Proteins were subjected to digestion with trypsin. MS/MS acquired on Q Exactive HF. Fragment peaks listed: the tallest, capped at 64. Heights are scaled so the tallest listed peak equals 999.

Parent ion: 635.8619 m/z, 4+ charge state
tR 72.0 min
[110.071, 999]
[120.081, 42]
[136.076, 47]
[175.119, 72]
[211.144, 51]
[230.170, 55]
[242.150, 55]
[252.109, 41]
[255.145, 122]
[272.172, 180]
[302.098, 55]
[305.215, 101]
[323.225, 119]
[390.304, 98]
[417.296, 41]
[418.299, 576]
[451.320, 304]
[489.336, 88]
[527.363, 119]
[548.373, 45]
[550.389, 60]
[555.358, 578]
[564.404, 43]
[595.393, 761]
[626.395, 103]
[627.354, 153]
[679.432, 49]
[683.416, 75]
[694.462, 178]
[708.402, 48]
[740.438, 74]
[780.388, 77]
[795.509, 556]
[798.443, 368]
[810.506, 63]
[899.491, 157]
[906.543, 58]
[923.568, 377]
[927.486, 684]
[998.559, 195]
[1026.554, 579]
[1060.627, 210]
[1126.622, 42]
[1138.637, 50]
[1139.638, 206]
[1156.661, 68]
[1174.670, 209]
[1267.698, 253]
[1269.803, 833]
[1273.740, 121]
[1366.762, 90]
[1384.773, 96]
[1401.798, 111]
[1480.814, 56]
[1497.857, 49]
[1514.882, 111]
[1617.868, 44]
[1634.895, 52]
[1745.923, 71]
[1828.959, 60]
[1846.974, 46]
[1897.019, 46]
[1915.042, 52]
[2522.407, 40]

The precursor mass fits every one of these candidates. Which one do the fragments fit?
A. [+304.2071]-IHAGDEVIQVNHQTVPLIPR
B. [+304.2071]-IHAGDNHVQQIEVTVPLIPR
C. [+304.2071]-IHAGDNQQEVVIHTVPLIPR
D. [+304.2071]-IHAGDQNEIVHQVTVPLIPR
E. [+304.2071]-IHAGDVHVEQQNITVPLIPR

A

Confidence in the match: confident, 99%
Matched peaks:
immonium H 110.071
y1 175.119
int(PL) 211.144
int(IQ) 242.150
int(NH) 252.109
y2-NH3 255.145
y2 272.172
int(GDE) 302.098
tag ion 305.215
a1 390.304
b1 418.299
a2 527.363
b2 555.358
y5 595.393
b3 626.395
b4 683.416
y6 694.462
y7 795.509
b5 798.443
a6 899.491
y8-NH3 906.543
y8 923.568
b6 927.486
a7 998.559
b7 1026.554
y9 1060.627
b18-NH3++ 1126.622
b8 1139.638
y10-H2O 1156.661
y10 1174.670
b9 1267.698
y11 1273.740
b10 1366.762
y12-NH3 1384.773
y12 1401.798
b11 1480.814
y13-NH3 1497.857
y13 1514.882
b12 1617.868
b13 1745.923
b14-H2O 1828.959
b14 1846.974
y17-H2O 1897.019
y17 1915.042